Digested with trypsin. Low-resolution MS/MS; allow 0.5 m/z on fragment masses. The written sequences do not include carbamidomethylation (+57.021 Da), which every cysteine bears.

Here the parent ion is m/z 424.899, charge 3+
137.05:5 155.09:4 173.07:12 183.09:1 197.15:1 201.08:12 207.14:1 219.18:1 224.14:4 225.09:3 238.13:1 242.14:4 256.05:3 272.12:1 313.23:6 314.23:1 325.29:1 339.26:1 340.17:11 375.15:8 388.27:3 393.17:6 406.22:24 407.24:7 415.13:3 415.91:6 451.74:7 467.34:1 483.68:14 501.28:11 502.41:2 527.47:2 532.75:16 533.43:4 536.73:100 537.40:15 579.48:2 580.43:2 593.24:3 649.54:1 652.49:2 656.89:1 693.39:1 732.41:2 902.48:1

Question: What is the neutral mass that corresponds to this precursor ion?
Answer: Multiplying (m/z − 1.00728) by 3 gives a neutral mass of 1271.675 Da.

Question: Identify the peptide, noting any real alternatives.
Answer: {"SLAVAVYNHYK(+8.01)": "very high, 99%"}

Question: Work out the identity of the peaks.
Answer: {"y1": 155.09, "y7": 902.48, "y7^2+": 451.74, "y8^2+": 501.28, "y9^2+": 536.73, "y10^2+": 593.24, "b2": 201.08, "a2": 173.07}